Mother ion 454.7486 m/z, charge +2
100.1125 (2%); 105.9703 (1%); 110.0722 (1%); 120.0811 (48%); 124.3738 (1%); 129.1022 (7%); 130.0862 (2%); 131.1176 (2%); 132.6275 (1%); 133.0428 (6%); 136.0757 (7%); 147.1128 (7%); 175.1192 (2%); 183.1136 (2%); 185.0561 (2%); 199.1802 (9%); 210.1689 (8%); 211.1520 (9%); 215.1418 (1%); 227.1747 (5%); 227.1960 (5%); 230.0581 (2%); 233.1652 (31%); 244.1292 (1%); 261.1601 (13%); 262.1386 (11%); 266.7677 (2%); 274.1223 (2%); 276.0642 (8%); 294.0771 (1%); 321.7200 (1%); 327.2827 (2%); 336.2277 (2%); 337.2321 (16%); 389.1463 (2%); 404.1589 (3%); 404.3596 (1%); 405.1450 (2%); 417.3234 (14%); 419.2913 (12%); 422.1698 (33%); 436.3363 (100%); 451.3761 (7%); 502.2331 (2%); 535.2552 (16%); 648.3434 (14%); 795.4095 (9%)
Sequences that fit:
1) IFLLC(cam)DK, 50%
2) LFLLC(cam)DK, 50%
These differ only by I and L, which have the same mass.
Precursor neutral mass: 907.483 Da
Labelled peaks (best match): {"120.08": "Imm-F", "422.17": "y(3)", "233.17": "a(2)", "535.26": "y(4)", "648.34": "y(5)", "261.16": "b(2)", "262.14": "y(2)", "199.18": "int LL-CO", "795.41": "y(6)", "276.06": "int C(cam)D", "147.11": "y(1)", "129.10": "y(1)-H2O", "133.04": "Imm-C(cam)", "227.17": "int LL", "404.16": "y(3)-H2O", "130.09": "y(1)-NH3", "405.15": "y(3)-NH3", "389.15": "int LC(cam)D", "502.23": "int LLC(cam)D", "274.12": "int LC(cam)", "244.13": "y(2)-H2O"}

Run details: Sample species: Mus musculus. Proteins were digested with trypsin. These spectra were measured on Q Exactive HF.